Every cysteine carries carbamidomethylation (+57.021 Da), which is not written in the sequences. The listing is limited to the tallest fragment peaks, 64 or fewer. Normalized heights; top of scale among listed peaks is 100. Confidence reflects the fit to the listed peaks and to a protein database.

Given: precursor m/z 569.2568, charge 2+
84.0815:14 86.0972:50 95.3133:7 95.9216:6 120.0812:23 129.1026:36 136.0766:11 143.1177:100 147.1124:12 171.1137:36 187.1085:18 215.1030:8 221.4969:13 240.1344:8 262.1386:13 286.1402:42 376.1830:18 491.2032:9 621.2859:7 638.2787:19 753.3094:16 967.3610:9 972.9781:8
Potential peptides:
- GLDVDFDNDK (0.99)
PTMs: none
Molecular formula: C48H72N12O20
Calculated monoisotopic mass: 1136.4986 Da
Source protein: site-specific DNA-methyltransferase (adenine-specific) (SPD_0782, A0A0H2ZMF0)
Taxon: Streptococcus pneumoniae
Precursor neutral mass: 1136.499 Da
Ion assignments:
y1 147.11
y2 262.14
y3 376.18
y4 491.20
y5 638.28
y6 753.31
b2 171.11
b3 286.14
y1-H2O 129.10
a2 143.12
int(DV-CO) 187.11
int(DV) 215.10
imm K-NH3 84.08
imm L/I 86.10
imm F 120.08

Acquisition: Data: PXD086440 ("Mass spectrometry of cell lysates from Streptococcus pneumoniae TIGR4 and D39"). Species in the dataset: Streptococcus pneumoniae TIGR4 and Streptococcus pneumoniae D39. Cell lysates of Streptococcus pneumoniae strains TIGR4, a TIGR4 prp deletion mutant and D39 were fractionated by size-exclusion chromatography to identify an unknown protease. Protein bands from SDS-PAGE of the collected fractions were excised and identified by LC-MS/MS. Conditions of this sample: strain: TIGR4; genotype: wild type; material: cell lysate; extract: size-exclusion fractions 4-5, >10 kDa, SDS-PAGE band. Cleavage enzyme: trypsin. Measurements were performed with Q Exactive HF as the instrument.